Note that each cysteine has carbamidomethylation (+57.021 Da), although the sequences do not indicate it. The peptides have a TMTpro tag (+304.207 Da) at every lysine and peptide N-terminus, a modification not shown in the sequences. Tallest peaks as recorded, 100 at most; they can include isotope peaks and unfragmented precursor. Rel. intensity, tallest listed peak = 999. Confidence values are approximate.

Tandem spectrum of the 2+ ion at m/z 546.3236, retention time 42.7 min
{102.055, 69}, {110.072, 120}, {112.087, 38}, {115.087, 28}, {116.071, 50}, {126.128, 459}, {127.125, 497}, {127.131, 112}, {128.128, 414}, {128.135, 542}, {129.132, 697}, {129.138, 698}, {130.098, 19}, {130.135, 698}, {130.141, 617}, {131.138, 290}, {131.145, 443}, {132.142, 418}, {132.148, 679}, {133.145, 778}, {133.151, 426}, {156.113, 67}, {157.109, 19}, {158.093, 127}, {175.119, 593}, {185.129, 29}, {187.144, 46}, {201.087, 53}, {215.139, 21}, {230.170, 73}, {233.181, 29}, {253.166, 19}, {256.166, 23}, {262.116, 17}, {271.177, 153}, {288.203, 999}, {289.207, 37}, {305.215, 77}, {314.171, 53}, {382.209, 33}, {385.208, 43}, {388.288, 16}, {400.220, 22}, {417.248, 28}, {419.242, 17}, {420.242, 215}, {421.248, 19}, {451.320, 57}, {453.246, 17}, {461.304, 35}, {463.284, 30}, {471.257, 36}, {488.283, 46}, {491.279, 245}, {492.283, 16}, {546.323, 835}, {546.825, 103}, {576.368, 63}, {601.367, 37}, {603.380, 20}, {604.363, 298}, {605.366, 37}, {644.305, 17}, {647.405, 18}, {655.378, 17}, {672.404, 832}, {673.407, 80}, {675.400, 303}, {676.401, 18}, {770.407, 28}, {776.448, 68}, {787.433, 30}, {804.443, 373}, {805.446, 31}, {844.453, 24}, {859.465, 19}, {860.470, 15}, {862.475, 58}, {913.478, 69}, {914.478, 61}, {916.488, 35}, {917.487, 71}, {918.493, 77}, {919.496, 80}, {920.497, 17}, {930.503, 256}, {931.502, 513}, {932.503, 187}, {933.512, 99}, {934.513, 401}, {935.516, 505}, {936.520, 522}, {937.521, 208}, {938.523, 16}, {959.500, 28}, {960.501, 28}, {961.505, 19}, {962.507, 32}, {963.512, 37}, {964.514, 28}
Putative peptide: DAIAEIR
Confidence: 99%
Other contenders: nothing close
Error: +1.8 ppm | Intensity explained: 77% | Measured neutral mass: 1090.633 Da | Order taken from the database: none
Peak annotations:
- 102.055: imm E
- 112.087: imm R-NH3
- 126.128: tag reporter
- 127.125: tag reporter
- 127.131: tag reporter
- 128.128: tag reporter
- 128.135: tag reporter
- 129.132: tag reporter
- 129.138: tag reporter
- 130.135: tag reporter
- 130.141: tag reporter
- 131.138: tag reporter
- 131.145: tag reporter
- 132.142: tag reporter
- 132.148: tag reporter
- 133.145: tag reporter
- 133.151: tag reporter
- 157.109: y1-H2O
- 158.093: y1-NH3
- 175.119: y1
- 185.129: internal AI
- 201.087: internal AE
- 256.166: internal AIA
- 271.177: y2-NH3
- 288.203: y2
- 289.207: y2 M+1
- 305.215: intact tag
- 314.171: internal IAE
- 385.208: internal AIAE
- 400.220: y3-NH3
- 417.248: y3
- 420.242: b1
- 421.248: b1 M+1
- 463.284: a2
- 471.257: y4-NH3
- 488.283: y4
- 491.279: b2
- 492.283: b2 M+1
- 546.323: parent^2
- 546.825: parent^2 M+1
- 576.368: a3
- 601.367: y5
- 604.363: b3
- 605.366: b3 M+1
- 647.405: a4
- 655.378: y6-NH3
- 672.404: y6
- 673.407: y6 M+1
- 675.400: b4
- 676.401: b4 M+1
- 776.448: a5
- 804.443: b5
- 805.446: b5 M+1

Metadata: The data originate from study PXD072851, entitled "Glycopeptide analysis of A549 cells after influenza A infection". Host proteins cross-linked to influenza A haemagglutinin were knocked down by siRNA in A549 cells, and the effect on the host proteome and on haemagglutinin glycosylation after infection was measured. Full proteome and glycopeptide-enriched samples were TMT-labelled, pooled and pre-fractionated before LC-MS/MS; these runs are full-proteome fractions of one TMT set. Recorded for this sample: organism: Homo sapiens; influenza A virus; strain: A549; material: cells; fraction: F14. Protein digestion was performed with trypsin. Fragment ions were generated by HCD.